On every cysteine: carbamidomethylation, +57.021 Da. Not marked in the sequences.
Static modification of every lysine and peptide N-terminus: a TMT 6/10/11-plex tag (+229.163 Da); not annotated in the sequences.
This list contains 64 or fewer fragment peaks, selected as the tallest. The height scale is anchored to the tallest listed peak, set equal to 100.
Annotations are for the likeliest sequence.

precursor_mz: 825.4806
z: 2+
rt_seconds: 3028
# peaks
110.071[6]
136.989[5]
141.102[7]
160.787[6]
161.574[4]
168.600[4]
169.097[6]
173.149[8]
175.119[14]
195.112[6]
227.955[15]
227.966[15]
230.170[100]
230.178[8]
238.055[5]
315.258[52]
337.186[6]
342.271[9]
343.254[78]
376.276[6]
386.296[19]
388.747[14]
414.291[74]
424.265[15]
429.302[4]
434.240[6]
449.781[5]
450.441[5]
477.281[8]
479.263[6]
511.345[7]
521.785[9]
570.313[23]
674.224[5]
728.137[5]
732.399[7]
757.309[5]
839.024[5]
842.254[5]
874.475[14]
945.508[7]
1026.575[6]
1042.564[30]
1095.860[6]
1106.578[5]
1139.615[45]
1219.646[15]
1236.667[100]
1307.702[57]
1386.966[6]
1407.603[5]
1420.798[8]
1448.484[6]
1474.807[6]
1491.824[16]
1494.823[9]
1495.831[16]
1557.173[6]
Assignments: int(AP-CO) 141.102 | int(AP) 169.097 | y1 175.119 | int(PP) 195.112 | whole tag 230.170 | a1 315.258 | int(PPAA) 337.186 | b1 343.254 | a2 386.296 | b2 414.291 | int(PPPAA) 434.240 | int(PPAAAA) 479.263 | b3 511.345 | y11 2+ 521.785 | y12 2+ 570.313 | y7 732.399 | y9 874.475 | y10 945.508 | y11 1042.564 | y12 1139.615 | y13-NH3 1219.646 | y13 1236.667 | y14 1307.702
Likeliest peptide: IAPPPAAAAANTTVR [0.99]
Molecular formula: C70[13C]4H125N20[15N]O21
Theoretical neutral mass: 1648.9463 Da
Precursor mass error: +0.2 ppm
Explained intensity: 73%
Backbone bonds with an ion: 8 of 14
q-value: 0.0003
Order not shown by the fragments: A9-V14

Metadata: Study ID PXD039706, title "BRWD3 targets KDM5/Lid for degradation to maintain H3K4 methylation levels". The sample comes from Drosophila melanogaster. Conditions of this sample: material: embryos; time: 18-24 h after egg laying; extract: anti-HA immunoprecipitation; mixed conditions: BRWD3-HA IP and Oregon-R control IP, 3 replicates each. The digesting enzyme was trypsin. Setup: Orbitrap Fusion, HCD.